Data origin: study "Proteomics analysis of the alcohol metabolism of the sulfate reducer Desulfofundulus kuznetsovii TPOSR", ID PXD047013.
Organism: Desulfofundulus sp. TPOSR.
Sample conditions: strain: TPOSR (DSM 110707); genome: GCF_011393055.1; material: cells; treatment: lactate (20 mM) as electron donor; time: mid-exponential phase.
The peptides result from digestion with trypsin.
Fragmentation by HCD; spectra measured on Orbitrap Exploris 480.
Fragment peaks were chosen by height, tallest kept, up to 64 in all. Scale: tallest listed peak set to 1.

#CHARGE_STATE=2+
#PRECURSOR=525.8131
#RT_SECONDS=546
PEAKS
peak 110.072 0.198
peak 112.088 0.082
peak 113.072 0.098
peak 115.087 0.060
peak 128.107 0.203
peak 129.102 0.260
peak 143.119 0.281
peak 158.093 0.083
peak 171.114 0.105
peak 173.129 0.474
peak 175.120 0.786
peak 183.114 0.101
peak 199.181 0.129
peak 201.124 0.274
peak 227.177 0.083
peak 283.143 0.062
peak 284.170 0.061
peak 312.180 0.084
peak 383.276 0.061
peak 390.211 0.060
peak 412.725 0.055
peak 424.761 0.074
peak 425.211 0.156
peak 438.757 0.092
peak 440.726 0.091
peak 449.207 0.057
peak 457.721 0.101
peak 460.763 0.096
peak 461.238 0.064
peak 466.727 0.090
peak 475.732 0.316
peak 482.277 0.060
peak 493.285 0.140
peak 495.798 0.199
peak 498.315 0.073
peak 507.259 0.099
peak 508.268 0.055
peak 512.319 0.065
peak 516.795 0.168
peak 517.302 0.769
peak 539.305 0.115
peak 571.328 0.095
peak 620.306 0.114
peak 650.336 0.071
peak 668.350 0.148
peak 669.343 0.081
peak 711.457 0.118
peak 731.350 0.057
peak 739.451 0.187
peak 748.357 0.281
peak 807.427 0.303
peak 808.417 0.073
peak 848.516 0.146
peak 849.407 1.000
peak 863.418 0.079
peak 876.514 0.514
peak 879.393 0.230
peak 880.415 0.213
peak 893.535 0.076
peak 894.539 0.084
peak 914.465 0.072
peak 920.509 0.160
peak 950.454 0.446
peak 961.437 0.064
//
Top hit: IIRENLHR (98%)
Modifications: none
Monoisotopic mass: 1049.6094 Da
Mass error: +2.1 ppm
Share of listed intensity explained: 39%
Cleavages seen: 5 of 7
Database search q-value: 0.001
Interpreted peaks: 175.120 y1, 312.180 y2, 539.305 y4, 668.350 y5, 412.725 y6(2+), 227.177 b2, 383.276 b3, 512.319 b4, 739.451 b6, 876.514 b7, 438.757 b7(2+), 158.093 y1-NH3, 650.336 y5-H2O, 807.427 y6-NH3, 920.509 y7-NH3, 460.763 y7-NH3(2+), 199.181 a2, 711.457 a6, 848.516 a7, 517.302 precursor-NH3(2+), 110.072 imm. H, 112.088 imm. R-NH3